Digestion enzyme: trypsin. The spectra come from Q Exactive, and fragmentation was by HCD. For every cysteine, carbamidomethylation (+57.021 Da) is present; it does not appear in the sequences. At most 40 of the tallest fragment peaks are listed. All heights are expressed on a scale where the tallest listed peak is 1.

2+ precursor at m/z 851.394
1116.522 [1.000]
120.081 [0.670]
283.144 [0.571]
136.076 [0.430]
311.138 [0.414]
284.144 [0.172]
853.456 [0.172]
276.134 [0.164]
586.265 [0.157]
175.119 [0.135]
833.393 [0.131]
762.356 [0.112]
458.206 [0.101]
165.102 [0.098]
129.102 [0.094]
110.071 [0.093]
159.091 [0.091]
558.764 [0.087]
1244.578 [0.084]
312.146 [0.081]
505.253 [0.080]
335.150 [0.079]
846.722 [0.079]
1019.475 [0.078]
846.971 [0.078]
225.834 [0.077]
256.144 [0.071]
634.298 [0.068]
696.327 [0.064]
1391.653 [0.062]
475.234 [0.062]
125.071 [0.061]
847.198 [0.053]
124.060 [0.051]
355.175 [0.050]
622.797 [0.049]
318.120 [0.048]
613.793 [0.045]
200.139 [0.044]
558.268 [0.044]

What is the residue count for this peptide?
Its length is 13 residues.

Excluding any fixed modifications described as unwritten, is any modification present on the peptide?
The answer is no.

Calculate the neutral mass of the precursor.
M = (m/z − 1.00728) × 2 = 1700.773 Da.

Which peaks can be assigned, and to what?
* 120.081 = immonium F
* 136.076 = immonium Y
* 159.091 = immonium W
* 175.119 = y_1
* 276.134 = int. FQ
* 283.144 = a_2
* 311.138 = b_2
* 318.120 = y_2-NH3
* 335.150 = y_2
* 355.175 = int. PWA
* 458.206 = b_3
* 505.253 = y_4
* 558.268 = a_4
* 558.764 = y_9 2+
* 586.265 = b_4
* 613.793 = y_10-H2O 2+
* 622.797 = y_10 2+
* 634.298 = y_5
* 696.327 = y_11 2+
* 762.356 = y_6
* 833.393 = y_7
* 1019.475 = y_8
* 1116.522 = y_9
* 1244.578 = y_10
* 1391.653 = y_11

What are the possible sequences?
FYFQPWAQEAVCR (99%)

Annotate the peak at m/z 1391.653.
m/z 1391.653 represents y_11, namely the last 11 residues (FQPWAQEAVCR), charge 1+.

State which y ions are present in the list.
y1, y2, y4, y5, y6, y7, y8, y9, y10 and y11.

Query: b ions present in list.
b2, b3 and b4.